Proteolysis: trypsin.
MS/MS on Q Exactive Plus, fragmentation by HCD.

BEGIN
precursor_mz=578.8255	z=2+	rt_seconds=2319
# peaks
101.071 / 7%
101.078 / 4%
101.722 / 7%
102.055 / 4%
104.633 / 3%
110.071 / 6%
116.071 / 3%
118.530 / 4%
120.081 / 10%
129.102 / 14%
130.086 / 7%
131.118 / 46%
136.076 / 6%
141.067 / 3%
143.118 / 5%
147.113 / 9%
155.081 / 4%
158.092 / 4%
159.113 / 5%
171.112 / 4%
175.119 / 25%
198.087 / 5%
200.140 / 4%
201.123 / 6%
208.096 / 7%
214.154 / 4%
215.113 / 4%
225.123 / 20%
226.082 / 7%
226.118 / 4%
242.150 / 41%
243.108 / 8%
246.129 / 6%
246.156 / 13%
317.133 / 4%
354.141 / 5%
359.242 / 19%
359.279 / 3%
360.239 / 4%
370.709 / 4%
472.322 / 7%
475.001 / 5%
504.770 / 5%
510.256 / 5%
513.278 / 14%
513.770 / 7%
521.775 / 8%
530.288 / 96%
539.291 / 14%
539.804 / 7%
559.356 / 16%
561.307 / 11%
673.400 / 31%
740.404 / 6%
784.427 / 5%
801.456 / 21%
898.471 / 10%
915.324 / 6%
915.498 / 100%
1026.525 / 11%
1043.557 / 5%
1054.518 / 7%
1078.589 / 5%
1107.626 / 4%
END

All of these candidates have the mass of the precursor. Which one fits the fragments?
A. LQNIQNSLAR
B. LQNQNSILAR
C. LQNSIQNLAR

B (LQNQNSILAR). In terms of matched b and y ions, the counts are 7 for A, 10 for B and 7 for C.

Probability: 99%
Peak labels: 101.071 imm Q; 158.092 y1-NH3; 175.119 y1; 201.123 int(SI); 214.154 a2; 215.113 int(QN-CO); 225.123 b2-NH3; 242.150 b2; 243.108 int(QN); 246.156 y2; 359.242 y3; 472.322 y4; 513.278 y9-H2O²⁺; 513.770 y9-NH3²⁺; 559.356 y5; 673.400 y6; 784.427 y7-NH3; 801.456 y7; 898.471 y8-NH3; 915.498 y8; 1026.525 y9-NH3; 1043.557 y9